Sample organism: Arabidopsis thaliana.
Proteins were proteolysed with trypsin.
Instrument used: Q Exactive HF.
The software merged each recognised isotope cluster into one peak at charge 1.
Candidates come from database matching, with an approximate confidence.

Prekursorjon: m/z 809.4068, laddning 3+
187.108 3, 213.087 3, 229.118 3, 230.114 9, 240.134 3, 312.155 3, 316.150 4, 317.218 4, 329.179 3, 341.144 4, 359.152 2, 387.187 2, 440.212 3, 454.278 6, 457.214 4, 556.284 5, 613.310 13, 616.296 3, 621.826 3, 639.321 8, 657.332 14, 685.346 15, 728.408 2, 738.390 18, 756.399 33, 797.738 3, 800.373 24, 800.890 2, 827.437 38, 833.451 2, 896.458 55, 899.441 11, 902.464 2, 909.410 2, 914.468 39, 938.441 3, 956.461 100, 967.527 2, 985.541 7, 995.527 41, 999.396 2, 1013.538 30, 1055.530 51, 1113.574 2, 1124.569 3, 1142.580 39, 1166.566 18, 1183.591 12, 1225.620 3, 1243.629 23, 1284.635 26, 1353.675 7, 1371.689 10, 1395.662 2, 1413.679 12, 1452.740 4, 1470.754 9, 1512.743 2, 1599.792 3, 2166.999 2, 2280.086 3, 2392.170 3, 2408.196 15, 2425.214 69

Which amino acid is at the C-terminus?
K (lysine).

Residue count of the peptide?
24 residues long.

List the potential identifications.
RGGADVTVASVETQVGVDAC(cam)HGIK
Probability: 99%

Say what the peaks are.
| m/z | ion |
|---|---|
| 956.461 | y9 |
| 896.458 | b10-H2O |
| 1055.530 | y10 |
| 995.527 | b11-H2O |
| 914.468 | b10 |
| 1142.580 | b12 |
| 827.437 | b9 |
| 756.399 | b8 |
| 1013.538 | b11 |
| 1284.635 | y12 |
| 800.373 | y7 |
| 1243.629 | b13 |
| 1166.566 | y11-NH3 |
| 738.390 | b8-H2O |
| 685.346 | y6 |
| 657.332 | b7 |
| 613.310 | b13-H2O(2+) |
| 1183.591 | y11 |
| 1413.679 | y13 |
| 899.441 | y8 |
| 1371.689 | b14 |
| 230.114 | internal TQ |
| 1470.754 | b15 |
| 639.321 | b7-H2O |
| 1353.675 | b14-H2O |
| 985.541 | a11 |
| 454.278 | y4 |
| 556.284 | b6 |
| 457.214 | b5 |
| 317.218 | y3 |
| 1452.740 | b15-H2O |
| 316.150 | internal DVT |
| 2280.086 | b23 |
| 229.118 | internal VE |
| 187.108 | internal SV |
| 1225.620 | b13-H2O |
| 329.179 | internal TQV |
| 1599.792 | y15 |
| 1124.569 | b12-H2O |
| 1395.662 | y13-H2O |
| 387.187 | internal ADVT |
| 728.408 | a8 |
| 1512.743 | y14 |

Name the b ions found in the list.
b5, b6, b7, b8, b9, b10, b11, b12, b13, b14, b15 and b23.